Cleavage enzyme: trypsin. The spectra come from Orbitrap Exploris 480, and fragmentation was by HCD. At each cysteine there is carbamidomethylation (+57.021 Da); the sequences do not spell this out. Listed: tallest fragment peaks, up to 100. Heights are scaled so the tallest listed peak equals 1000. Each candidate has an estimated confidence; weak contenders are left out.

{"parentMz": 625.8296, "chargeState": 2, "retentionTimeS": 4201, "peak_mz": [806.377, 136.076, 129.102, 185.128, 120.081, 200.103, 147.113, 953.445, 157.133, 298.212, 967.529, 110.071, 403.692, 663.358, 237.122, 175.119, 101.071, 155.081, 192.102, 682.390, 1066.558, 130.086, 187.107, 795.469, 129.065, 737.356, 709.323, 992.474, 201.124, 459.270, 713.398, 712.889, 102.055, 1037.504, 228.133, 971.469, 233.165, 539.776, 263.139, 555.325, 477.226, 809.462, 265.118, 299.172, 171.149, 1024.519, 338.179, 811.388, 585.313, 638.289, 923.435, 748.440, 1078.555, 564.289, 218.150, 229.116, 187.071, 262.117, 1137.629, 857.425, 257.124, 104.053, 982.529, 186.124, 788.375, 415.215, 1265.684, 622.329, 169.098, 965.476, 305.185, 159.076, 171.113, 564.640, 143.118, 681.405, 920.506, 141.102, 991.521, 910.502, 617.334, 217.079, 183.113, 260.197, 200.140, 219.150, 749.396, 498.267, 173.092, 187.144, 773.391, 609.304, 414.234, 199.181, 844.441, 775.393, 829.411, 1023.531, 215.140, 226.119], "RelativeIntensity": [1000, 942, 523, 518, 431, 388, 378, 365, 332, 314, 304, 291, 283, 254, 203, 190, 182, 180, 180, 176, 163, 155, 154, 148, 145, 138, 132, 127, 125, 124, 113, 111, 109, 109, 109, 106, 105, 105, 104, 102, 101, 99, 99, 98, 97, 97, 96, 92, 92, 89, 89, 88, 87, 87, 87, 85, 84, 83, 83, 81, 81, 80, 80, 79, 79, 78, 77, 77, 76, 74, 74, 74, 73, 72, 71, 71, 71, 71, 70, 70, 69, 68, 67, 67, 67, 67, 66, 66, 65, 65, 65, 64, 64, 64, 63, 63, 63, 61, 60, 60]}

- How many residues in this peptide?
  Residues: 11.

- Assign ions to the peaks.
  175.119	y1 +R
338.179	y2 +Y
638.289	y5 +GNE
709.323	y6 +A
806.377	y7 +P
403.692	y7++
953.445	y8 +F
477.226	y8++
185.128	b2 +AL
298.212	b3 +I
157.133	a2
226.119	internal PAG
102.055	immonium E
120.081	immonium F
136.076	immonium Y

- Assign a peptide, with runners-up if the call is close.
  ALIFPAGNEYR (0.99)

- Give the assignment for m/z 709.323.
  You are looking at y6 at m/z 709.323, which corresponds to the last 6 residues (AGNEYR), charge 1+.

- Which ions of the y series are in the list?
  y1, y2, y5, y6, y7 and y8.

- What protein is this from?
  Type 9 secretion system plug protein N-terminal domain-containing protein (BILFYP9_00696, A0A6N2RQQ0, Bacteroides intestinalis), residues 232 to 242 (other genes whose proteins hold it: 7).

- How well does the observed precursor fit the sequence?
  Expected m/z 625.8300; deviation -0.7 ppm.